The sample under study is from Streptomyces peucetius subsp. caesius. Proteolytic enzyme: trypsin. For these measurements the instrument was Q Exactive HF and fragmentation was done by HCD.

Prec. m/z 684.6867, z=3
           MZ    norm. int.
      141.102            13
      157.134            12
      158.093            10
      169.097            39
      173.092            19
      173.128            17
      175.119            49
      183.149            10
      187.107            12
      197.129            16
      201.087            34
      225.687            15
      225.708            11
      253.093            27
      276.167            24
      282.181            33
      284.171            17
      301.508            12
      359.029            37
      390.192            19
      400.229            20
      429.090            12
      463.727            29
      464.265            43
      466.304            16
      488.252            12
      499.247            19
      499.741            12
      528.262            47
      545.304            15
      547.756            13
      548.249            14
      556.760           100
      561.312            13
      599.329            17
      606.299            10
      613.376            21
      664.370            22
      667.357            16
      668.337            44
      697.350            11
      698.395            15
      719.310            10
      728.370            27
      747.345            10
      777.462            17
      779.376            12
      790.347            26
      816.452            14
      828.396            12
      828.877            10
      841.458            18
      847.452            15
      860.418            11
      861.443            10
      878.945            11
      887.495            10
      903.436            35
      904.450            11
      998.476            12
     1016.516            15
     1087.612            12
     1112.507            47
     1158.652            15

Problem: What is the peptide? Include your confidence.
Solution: {"DHLRQEFADVLSLPM(+15.99)HK": "very high, 99%"}

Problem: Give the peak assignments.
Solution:
y2 284.171
y4 528.262
y6 728.370
y7 841.458
b2 253.093
b6 779.376
b6(2+) 390.192
b7(2+) 463.727
b8(2+) 499.247
b9 1112.507
b9(2+) 556.760
b10(2+) 606.299
y7-CH4SO 777.462
b9-H2O(2+) 547.756
b9-NH3(2+) 548.249
b12-H2O(2+) 697.350

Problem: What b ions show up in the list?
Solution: b2, b6, b7, b8, b9 and b10.